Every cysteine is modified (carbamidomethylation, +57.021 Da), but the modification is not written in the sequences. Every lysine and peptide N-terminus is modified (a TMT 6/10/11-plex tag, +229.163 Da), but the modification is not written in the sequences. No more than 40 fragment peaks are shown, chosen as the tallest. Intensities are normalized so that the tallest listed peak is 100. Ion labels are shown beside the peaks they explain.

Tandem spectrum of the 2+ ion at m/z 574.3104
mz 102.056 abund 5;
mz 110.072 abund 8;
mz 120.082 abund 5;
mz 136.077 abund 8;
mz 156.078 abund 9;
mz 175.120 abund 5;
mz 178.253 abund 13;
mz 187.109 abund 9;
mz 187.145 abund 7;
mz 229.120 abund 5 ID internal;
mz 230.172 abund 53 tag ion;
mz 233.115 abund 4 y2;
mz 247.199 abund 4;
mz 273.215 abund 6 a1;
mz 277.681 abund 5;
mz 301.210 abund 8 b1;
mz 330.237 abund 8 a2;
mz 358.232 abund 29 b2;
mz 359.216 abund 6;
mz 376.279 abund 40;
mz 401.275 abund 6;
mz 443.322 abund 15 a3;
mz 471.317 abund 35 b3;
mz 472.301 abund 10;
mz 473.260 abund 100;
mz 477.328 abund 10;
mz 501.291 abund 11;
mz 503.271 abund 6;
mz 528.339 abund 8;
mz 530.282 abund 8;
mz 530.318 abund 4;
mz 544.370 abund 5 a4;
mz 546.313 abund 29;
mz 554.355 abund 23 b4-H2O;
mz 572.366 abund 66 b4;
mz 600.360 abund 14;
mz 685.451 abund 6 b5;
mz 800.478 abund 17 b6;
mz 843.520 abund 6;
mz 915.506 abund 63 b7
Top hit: AGITIDDVD
Probability correct: 99%
Calculated mass: 1146.5971 Da; Bond coverage: 7 of 8; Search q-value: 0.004; Protein: Putative cell wall binding repeat 2-containing protein (Dhaf_4483, B8FWI6); Observed mass: 1146.606 Da; Order taken from the database: V8-D9

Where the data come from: Origin (species): Desulfitobacterium hafniense DCB-2. Digestion was done with trypsin. Instrument and fragmentation method: Orbitrap Fusion Lumos, HCD.